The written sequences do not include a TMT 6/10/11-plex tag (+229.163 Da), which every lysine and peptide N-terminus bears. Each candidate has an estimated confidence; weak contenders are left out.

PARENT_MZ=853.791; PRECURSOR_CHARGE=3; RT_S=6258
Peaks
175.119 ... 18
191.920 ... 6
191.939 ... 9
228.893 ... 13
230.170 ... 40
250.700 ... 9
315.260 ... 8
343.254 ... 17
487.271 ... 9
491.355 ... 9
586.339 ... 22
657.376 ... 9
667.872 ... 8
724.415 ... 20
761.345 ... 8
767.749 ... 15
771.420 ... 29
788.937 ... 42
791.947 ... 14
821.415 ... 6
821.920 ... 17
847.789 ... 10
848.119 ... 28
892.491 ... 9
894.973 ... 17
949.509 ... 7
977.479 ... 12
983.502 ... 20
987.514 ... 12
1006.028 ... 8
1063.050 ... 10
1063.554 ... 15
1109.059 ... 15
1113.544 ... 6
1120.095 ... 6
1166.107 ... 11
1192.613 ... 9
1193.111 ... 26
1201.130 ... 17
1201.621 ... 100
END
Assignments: {"175.12": "y1 +R", "977.48": "y8", "667.87": "y9++ +K", "724.42": "y10++ +L", "788.94": "y11++ +E", "894.97": "y13++ +PD", "987.51": "y15++ +AN", "1109.06": "y17++ +NE", "343.25": "b1 +L", "586.34": "b3 +NE", "657.38": "b4 +A", "771.42": "b5 +N", "983.50": "b7 +PD", "791.95": "b10++ +ELK", "1006.03": "b14++", "1063.05": "b15++ +N", "315.26": "a1", "847.79": "prec-H2O+++", "848.12": "prec-NH3+++", "230.17": "tag ion", "1063.55": "b15++ isotope"}
Putative peptide: LNEANPDELKAENNNIFR (99%)
Mods: only the fixed ones
Molecular formula: C105[13C]8H181N29[15N]2O36
Backbone bonds with an ion: 11 of 17
Observed mass: 2558.351 Da

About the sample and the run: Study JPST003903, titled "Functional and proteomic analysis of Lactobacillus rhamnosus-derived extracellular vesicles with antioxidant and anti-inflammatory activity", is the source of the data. The origin of the sample is Lacticaseibacillus rhamnosus. Vesicles lysed in 8 M urea, reduced with DTT, alkylated with iodoacetamide, trypsin digested, C18 desalted, TMT 6-plex labelled and pooled; nano-LC on PepMap C18 50 cm, 180 min gradient, Orbitrap Exploris 480. The peptides result from digestion with trypsin. Fragmentation | HCD.